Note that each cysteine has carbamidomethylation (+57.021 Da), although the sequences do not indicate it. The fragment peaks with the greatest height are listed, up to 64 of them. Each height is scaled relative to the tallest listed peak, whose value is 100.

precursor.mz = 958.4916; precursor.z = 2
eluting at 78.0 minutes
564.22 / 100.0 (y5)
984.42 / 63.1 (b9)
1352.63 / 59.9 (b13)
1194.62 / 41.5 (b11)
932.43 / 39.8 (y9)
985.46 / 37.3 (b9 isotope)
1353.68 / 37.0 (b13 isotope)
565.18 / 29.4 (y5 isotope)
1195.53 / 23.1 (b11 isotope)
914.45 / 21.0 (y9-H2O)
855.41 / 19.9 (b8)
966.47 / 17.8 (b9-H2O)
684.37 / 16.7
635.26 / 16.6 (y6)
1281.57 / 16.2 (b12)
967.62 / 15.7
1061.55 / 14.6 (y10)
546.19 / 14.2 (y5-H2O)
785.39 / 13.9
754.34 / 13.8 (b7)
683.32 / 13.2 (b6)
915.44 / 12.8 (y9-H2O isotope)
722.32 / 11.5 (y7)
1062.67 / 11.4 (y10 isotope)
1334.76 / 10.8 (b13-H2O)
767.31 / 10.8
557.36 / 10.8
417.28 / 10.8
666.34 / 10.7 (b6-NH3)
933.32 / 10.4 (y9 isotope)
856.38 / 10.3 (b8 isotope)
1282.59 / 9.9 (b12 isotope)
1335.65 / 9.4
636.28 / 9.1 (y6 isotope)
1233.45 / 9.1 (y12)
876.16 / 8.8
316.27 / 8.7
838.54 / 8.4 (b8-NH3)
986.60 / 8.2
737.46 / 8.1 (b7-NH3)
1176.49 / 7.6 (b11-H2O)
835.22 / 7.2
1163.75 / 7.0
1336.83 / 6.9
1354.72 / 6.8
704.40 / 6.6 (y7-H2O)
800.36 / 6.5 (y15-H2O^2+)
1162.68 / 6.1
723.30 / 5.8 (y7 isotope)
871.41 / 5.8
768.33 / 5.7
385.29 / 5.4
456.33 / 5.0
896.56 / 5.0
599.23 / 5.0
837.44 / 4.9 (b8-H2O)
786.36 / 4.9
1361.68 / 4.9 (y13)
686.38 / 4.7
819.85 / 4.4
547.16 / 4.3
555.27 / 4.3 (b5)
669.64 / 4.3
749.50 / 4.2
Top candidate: IANKQQATEPISAPFATE - 0.99
Chemical formula: C84H134N22O29 | Precursor error: -0.0 ppm | Explained intensity: 78% | Backbone bonds with an ion: 8 of 17 | Taxon: Schizosaccharomyces pombe | Observed mass: 1914.969 Da | Residues whose order the peaks leave open: I1-Q5, P10-I11, P14-E18

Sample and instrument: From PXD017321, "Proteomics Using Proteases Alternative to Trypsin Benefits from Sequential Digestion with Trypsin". Sample source (organism): Schizosaccharomyces pombe OY26. Sample details: strain: oy26; material: whole cell lysate; extract: in-gel digest with GluC. Enzymatic digestion was performed using Glu-C. Note that the data were acquired on LTQ Orbitrap Elite with CID fragmentation. Expect fragment mass errors of up to 0.5 m/z.